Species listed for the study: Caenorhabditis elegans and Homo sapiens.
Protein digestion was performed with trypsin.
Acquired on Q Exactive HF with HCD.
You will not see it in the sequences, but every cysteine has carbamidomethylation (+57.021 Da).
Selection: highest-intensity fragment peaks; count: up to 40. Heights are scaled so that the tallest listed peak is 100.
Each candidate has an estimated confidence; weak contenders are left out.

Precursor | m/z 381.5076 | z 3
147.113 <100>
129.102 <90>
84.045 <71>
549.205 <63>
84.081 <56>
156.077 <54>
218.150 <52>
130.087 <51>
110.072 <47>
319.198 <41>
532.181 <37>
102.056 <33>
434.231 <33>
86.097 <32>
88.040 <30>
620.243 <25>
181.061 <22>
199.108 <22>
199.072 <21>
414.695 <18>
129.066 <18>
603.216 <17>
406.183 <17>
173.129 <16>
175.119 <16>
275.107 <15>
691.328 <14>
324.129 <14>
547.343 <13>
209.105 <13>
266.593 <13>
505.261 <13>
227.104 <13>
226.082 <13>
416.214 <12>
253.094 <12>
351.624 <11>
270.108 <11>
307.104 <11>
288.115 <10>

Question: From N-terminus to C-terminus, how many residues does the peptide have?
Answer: Residues: 11.

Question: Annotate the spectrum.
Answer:
147.113 y1
218.150 y2
319.198 y3
434.231 y4
505.261 y5
691.328 y7
414.695 y8^2+
129.102 y1-H2O
130.087 y1-NH3
416.214 y4-H2O
209.105 y4-NH3^2+
406.183 y8-NH3^2+
226.082 b2-H2O
549.205 b5-H2O
275.107 b5-H2O^2+
620.243 b6-H2O
102.056 a1
253.094 int HD
324.129 int AHD
84.045 imm(E-H2O)
84.081 imm(K-NH3)
88.040 imm(D)
110.072 imm(H)

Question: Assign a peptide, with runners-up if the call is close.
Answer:
* ENAHDAADTAK (prob. 99%)

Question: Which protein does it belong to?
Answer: Plant Late Embryo Abundant (LEA) related (lea-1, H2FLL1, Caenorhabditis elegans), residues 269 to 279.

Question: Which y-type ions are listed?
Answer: y1, y2, y3, y4, y5, y7 and y8.

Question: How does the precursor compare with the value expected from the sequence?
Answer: Error in ppm: +0.9 (calculated m/z 381.5073).

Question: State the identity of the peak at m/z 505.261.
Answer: The identity of the m/z 505.261 peak is y5: the last 5 residues (ADTAK), charge 1+.